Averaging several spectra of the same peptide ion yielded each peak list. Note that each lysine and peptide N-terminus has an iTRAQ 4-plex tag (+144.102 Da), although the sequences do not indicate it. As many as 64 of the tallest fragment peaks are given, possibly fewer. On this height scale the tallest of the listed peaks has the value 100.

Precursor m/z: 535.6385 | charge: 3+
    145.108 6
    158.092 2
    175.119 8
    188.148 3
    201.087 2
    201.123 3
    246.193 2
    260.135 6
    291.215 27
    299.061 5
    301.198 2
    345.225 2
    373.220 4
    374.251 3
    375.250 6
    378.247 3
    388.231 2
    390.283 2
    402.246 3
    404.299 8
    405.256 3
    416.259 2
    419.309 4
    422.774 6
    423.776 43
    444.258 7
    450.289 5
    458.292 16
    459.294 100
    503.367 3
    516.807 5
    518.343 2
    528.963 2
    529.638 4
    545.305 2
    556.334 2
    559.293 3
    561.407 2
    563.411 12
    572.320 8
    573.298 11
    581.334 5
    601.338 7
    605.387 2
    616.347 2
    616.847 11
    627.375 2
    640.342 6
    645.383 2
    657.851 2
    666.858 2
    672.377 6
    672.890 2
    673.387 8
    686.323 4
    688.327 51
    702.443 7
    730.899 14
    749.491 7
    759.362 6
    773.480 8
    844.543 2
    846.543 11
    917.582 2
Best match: DLAEDAPWKK, very high
Modified residues: only the fixed ones
Intensity explained: 69%
Order taken from the database: none
Fragment annotation: 291.215 is y1 +K, 563.411 is y2 +K, 749.491 is y3 +W, 375.250 is y3^2, 846.543 is y4 +P, 423.776 is y4^2, 917.582 is y5 +A, 459.294 is y5^2, 516.807 is y6^2 +D, 581.334 is y7^2 +E, 616.847 is y8^2 +A, 673.387 is y9^2 +L, 260.135 is b1 +D, 373.220 is b2 +L, 444.258 is b3 +A, 573.298 is b4 +E, 688.327 is b5 +D, 759.362 is b6 +A, 657.851 is b9^2 +PWK, 572.320 is y7-18^2, 345.225 is a2, 416.259 is a3, 545.305 is a4, 529.638 is parent-18^3, 201.087 is int AE, 556.334 is int PWK, 627.375 is int APWK, 145.108 is cleaved tag

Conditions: The sample was taken from Plasmodium falciparum. Fragmentation type: HCD.